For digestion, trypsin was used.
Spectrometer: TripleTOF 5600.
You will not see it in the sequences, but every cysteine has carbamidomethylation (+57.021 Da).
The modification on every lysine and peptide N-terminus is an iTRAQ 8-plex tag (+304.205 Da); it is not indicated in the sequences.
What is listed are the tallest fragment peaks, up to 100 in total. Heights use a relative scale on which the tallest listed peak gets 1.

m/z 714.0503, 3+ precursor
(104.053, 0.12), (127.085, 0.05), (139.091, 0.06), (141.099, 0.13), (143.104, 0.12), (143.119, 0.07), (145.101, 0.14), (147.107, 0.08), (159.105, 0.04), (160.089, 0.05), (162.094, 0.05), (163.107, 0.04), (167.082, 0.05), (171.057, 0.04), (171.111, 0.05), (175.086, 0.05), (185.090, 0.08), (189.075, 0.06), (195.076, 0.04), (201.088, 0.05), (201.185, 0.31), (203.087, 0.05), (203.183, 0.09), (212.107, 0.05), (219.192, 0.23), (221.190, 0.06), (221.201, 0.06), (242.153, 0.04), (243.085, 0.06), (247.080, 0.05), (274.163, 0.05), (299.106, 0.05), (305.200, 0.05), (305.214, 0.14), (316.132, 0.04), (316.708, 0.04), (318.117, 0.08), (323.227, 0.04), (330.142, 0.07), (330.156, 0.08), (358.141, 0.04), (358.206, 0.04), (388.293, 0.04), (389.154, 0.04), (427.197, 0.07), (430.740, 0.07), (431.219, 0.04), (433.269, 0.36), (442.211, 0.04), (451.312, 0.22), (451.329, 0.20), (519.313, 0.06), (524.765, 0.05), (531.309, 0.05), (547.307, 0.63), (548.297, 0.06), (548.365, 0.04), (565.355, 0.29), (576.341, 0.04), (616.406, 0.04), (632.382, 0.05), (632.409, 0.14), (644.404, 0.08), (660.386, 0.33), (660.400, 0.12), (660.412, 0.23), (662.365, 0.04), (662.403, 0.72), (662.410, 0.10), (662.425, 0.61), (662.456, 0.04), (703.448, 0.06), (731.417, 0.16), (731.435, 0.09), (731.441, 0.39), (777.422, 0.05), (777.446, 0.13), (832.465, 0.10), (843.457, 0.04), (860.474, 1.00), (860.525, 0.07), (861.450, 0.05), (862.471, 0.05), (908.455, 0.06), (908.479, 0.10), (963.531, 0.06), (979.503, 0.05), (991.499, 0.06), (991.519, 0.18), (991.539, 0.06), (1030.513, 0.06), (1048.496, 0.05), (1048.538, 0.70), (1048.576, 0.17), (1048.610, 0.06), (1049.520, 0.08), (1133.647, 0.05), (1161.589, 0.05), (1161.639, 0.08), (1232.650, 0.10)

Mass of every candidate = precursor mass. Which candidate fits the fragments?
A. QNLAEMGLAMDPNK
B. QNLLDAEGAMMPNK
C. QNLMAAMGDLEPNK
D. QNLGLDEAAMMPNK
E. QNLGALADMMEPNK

QNLAEMGLAMDPNK, labeled A.

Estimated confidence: firm, 99%
Peaks accounted for: Imm-M at 104.053, b1 at 433.269, y1 at 451.312, a2 at 519.313, b2 at 547.307, y2 at 565.355, a3 at 632.409, y3-H2O at 644.404, b3 at 660.400, y3 at 662.410, b4 at 731.435, y4 at 777.446, b5-NH3 at 843.457, b5 at 860.474, y5 at 908.479, y6 at 979.503, b6 at 991.519, b7-H2O at 1030.513, b7 at 1048.538, b8 at 1161.639, b9 at 1232.650